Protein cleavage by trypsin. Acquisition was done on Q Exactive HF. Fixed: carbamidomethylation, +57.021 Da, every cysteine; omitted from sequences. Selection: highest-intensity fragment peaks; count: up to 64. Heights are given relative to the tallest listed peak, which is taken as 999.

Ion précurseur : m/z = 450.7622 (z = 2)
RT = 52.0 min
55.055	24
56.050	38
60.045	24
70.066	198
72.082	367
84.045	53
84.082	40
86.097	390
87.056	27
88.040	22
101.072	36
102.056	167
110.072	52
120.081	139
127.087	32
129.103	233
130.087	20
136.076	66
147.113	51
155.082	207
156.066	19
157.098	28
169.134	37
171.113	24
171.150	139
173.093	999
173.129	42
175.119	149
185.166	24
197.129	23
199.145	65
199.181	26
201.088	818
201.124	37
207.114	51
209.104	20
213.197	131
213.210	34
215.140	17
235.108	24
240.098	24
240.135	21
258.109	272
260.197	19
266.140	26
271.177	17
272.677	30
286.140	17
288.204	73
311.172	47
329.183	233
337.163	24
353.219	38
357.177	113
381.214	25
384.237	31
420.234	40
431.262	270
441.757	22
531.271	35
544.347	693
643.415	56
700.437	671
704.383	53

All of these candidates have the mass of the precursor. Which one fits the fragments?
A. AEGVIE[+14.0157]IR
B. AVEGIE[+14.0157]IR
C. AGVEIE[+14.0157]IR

It's A: AEGVIE[+14.0157]IR. Matching the b and y ions to the spectrum gives 10 for A, 7 for B and 6 for C.

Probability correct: 90%
Peak annotations:
- 72.082: imm V
- 84.045: imm E-H2O
- 86.097: imm L/I
- 102.056: imm E
- 129.103: int(GV-CO)
- 157.098: int(GV)
- 173.093: a(2)
- 175.119: y(1)
- 201.088: b(2)
- 240.098: b(3)-H2O
- 258.109: b(3)
- 271.177: y(2)-NH3
- 272.677: y(4)++
- 286.140: int(EGV)
- 288.204: y(2)
- 329.183: a(4)
- 357.177: b(4)
- 431.262: y(3)
- 441.757: precursor-H2O++
- 544.347: y(4)
- 643.415: y(5)
- 700.437: y(6)